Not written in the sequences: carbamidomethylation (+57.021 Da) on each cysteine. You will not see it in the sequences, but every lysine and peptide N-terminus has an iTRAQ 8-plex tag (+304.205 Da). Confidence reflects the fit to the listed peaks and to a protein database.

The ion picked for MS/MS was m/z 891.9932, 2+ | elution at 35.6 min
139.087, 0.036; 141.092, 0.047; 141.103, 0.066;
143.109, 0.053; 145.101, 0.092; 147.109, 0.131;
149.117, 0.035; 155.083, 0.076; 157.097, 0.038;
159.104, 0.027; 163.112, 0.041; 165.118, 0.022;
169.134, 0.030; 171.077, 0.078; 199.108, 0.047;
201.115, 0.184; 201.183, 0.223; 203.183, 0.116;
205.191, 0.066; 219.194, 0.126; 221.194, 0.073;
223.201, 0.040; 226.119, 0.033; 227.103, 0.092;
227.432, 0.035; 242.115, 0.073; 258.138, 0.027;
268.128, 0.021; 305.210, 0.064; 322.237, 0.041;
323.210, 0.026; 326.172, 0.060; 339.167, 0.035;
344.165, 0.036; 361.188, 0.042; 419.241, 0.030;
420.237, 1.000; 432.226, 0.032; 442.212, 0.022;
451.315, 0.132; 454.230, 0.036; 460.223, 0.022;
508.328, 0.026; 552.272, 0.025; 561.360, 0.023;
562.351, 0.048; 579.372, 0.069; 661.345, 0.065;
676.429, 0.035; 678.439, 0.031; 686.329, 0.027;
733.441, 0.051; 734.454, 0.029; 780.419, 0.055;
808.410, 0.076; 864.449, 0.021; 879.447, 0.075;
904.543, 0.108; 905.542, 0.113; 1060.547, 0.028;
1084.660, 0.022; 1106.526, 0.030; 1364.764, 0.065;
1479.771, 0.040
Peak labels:
- y1 +K, 451.315
- y2 +Q, 579.372
- y3 +V, 678.439
- y5 +PE, 904.543
- b1 +D, 420.237
- b4 +PSG, 661.345
- b5 +F, 808.410
- b6 +A, 879.447
- y2-H2O, 561.360
- y2-NH3, 562.351
- a5, 780.419
- internal-PEVQ, 454.230
- whole tag, 305.210
- y5 isotope, 905.542
Top candidate: DPSGFAPEVQK (firm)
Calculated mass: 1781.9773 Da
Mass error: -3.1 ppm
Matched intensity: 41%
Bonds covered: 7 of 10
Precursor neutral mass: 1781.972 Da

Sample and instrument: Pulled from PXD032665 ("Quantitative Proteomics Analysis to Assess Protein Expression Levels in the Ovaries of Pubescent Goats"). Derived from Capra hircus. Experimental condition: strain: Anhui white goat; material: ovary; itraq mix: prepubertal and pubertal ovaries. Proteolysis was carried out with trypsin. MS/MS acquired on Q Exactive HF.